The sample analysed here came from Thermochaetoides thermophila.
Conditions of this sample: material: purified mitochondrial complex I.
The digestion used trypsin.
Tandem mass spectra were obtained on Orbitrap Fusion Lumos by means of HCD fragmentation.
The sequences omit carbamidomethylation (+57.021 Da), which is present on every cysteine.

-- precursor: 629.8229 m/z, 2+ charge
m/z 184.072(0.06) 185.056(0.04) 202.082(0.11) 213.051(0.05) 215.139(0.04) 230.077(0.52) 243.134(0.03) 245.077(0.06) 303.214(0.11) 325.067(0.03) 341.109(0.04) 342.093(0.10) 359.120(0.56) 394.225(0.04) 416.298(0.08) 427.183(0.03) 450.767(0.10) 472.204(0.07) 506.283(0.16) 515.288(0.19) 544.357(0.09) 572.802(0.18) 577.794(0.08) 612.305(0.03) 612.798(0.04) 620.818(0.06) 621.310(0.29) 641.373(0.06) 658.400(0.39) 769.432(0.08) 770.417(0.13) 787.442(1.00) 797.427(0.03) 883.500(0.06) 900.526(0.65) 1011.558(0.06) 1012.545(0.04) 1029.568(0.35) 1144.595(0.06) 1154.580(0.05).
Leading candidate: NDEIENQLKR - almost certain, 99%
PTMs: none | Mass error: -0.1 ppm | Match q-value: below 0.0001 | Source protein: Uncharacterized protein (CTHT_0022920, G0S4I2) | Taxon: Chaetomium thermophilum | Measured neutral mass: 1257.631 Da | Order taken from the database: K9-R10
Peak annotations: 202.08 -> a2 | 213.05 -> b2-NH3 | 215.14 -> int. EI-CO | 230.08 -> b2 | 243.13 -> int. EI | 245.08 -> int. DE | 303.21 -> y2 | 341.11 -> b3-H2O | 342.09 -> b3-NH3 | 359.12 -> b3 | 394.23 -> y6 2+ | 416.30 -> y3 | 450.77 -> y7 2+ | 472.20 -> b4 | 506.28 -> y8-H2O 2+ | 515.29 -> y8 2+ | 544.36 -> y4 | 572.80 -> y9 2+ | 620.82 -> parent-H2O 2+ | 621.31 -> parent-NH3 2+ | 641.37 -> y5-NH3 | 658.40 -> y5 | 769.43 -> y6-H2O | 770.42 -> y6-NH3 | 787.44 -> y6 | 883.50 -> y7-NH3 | 900.53 -> y7 | 1011.56 -> y8-H2O | 1012.55 -> y8-NH3 | 1029.57 -> y8 | 1144.60 -> y9